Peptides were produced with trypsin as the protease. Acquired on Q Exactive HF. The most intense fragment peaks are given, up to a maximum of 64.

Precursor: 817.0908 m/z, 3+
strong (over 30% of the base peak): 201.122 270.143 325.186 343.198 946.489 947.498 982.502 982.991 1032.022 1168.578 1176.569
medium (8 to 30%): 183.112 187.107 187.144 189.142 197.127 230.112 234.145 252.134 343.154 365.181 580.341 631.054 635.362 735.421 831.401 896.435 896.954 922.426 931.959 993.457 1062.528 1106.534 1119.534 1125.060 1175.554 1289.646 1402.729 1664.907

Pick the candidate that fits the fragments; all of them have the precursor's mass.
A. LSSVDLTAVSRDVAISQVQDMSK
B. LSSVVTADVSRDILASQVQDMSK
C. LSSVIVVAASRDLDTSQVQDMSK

B, namely LSSVVTADVSRDILASQVQDMSK. Compare the matched b and y ions: 8 for A, 12 for B and 7 for C.

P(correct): 0.99
Interpreted peaks: y2 = 234.145 | y3 = 365.181 | y8 = 922.426 | y9 = 993.457 | y10 = 1106.534 | y16^2 = 896.435 | y17^2 = 931.959 | y18^2 = 982.502 | y19^2 = 1032.022 | y21^2 = 1125.060 | y22^2 = 1168.578 | b2 = 201.122 | b2-H2O = 183.112 | b3-H2O = 270.143